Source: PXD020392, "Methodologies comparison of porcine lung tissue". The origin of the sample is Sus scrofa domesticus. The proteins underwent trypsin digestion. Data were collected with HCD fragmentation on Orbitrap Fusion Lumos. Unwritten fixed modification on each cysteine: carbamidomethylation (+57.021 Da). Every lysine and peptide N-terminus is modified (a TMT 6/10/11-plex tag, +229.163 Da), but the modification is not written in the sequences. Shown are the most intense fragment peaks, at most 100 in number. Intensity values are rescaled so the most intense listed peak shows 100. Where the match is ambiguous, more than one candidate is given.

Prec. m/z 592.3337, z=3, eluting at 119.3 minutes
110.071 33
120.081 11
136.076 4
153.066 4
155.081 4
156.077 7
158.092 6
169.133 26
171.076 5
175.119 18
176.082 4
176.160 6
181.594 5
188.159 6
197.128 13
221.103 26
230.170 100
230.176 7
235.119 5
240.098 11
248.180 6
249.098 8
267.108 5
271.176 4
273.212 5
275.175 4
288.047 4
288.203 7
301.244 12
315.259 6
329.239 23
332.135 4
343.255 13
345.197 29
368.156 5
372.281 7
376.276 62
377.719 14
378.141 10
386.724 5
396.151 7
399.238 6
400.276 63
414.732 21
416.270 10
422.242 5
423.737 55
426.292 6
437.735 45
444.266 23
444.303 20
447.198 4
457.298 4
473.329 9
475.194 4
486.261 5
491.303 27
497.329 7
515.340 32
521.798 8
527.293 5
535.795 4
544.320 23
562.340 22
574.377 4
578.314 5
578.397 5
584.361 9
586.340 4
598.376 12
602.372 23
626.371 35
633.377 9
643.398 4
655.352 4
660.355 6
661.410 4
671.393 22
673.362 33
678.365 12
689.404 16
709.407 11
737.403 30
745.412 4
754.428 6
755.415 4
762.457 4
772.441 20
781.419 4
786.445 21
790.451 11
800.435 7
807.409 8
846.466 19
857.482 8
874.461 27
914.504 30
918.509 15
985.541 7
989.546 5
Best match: LTASSTAGALEQQLR - 99%
Elemental formula: C72[13C]4H132N21[15N]O26; Monoisotopic mass: 1773.9788 Da; Share of listed intensity explained: 35%; Observed mass: 1773.979 Da; Residues whose order the peaks leave open: none
Interpreted peaks: y1 (175.12), y2 (288.20), y4 (544.32), y5 (673.36), y6 (786.45), y7 (857.48), y8 (914.50), y9 (985.54), b1 (343.26), b2 (444.30), b3 (515.34), b4 (602.37), b5 (689.40), b6 (790.45), b8 (918.51), b9 (989.55), y1-NH3 (158.09), y2-NH3 (271.18), y3-NH3 (399.24), y4-NH3 (527.29), y5-H2O (655.35), y11-H2O++ (578.31), b2-H2O (426.29), b3-H2O (497.33), b4-H2O (584.36), b5-H2O (671.39), b6-H2O (772.44), a1 (315.26), a4 (574.38), a5 (661.41), a6 (762.46), intact tag (230.17)